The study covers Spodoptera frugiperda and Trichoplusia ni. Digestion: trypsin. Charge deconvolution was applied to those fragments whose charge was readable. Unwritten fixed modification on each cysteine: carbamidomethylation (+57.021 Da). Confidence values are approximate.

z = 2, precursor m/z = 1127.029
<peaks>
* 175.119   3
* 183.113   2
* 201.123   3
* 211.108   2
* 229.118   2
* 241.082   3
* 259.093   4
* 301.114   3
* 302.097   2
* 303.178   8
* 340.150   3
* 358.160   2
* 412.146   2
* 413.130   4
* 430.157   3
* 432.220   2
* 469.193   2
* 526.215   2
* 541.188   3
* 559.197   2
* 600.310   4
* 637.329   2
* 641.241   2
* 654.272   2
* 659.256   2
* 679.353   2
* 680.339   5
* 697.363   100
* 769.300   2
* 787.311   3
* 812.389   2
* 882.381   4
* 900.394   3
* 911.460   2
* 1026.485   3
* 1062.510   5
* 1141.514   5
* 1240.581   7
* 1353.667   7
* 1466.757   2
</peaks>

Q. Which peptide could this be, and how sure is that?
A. EVEEGDQIIVDDVDPPAEQR
How sure: 99%

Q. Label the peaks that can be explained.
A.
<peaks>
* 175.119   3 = y1
* 183.113   2 = unknown
* 201.123   3 = a2
* 211.108   2 = b2-H2O
* 229.118   2 = b2
* 241.082   3 = EE-H2O internal
* 259.093   4 = EE internal
* 301.114   3 = GDQ internal
* 302.097   2 = EGD internal
* 303.178   8 = y2
* 340.150   3 = b3-H2O
* 358.160   2 = b3
* 412.146   2 = unknown
* 413.130   4 = unknown
* 430.157   3 = EGDQ internal
* 432.220   2 = y3
* 469.193   2 = b4-H2O
* 526.215   2 = b5-H2O
* 541.188   3 = unknown
* 559.197   2 = unknown
* 600.310   4 = y5
* 637.329   2 = unknown
* 641.241   2 = b6-H2O
* 654.272   2 = unknown
* 659.256   2 = b6
* 679.353   2 = y6-H2O
* 680.339   5 = y6-NH3
* 697.363   100 = y6
* 769.300   2 = b7-H2O
* 787.311   3 = b7
* 812.389   2 = y7
* 882.381   4 = b8-H2O
* 900.394   3 = b8
* 911.460   2 = y8
* 1026.485   3 = y9
* 1062.510   5 = y19 2+
* 1141.514   5 = y10
* 1240.581   7 = y11
* 1353.667   7 = y12
* 1466.757   2 = y13
</peaks>

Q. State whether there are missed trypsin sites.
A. No.

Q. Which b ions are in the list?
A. b2, b3, b6, b7 and b8.